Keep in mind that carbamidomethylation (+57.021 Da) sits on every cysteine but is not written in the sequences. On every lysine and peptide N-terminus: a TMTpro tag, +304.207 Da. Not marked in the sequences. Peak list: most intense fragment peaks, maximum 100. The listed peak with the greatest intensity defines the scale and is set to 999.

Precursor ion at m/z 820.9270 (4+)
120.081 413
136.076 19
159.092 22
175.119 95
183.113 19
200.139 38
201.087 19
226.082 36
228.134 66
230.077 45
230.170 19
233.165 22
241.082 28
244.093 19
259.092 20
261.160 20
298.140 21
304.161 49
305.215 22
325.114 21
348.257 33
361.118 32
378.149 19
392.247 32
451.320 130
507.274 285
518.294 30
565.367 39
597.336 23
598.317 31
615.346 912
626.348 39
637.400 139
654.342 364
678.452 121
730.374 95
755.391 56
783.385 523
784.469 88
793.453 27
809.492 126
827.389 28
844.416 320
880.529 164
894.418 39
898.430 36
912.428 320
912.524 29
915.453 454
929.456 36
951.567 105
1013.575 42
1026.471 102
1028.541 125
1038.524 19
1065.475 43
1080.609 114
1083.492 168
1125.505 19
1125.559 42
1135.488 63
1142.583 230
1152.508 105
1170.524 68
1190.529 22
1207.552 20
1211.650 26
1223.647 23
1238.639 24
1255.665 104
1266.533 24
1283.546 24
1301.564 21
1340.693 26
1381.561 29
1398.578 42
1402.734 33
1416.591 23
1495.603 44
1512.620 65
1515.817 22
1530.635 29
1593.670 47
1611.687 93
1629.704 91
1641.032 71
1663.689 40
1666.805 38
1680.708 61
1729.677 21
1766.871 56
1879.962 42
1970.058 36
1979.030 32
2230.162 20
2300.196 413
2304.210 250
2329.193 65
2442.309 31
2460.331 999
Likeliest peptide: FLIMAAEMEQSSGTGPAELTQFWK (confidence 0.99)
Molecular formula: C136[13C]14H232N30[15N]4O43S2; Calculated mass: 3279.6805 Da; Precursor mass error: -0.5 ppm; Explained intensity: 16%; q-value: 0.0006
What each peak is: 120.081 -> imm(F), 159.092 -> imm(W), 305.215 -> whole tag, 451.320 -> y1, 565.367 -> b2, 637.400 -> y2, 678.452 -> b3, 784.469 -> y3, 809.492 -> b4, 880.529 -> b5, 912.524 -> y4, 951.567 -> b6, 1013.575 -> y5, 1080.609 -> b7, 1211.650 -> b8, 1340.693 -> b9

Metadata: The origin of the sample is Rattus norvegicus. Recorded for this sample: material: hippocampus; time: aged (70 weeks old at start); tmt mix: ethanol gavage and water gavage rats; fraction: 14. For digestion, trypsin was used. The instrument in this experiment was Q Exactive HF.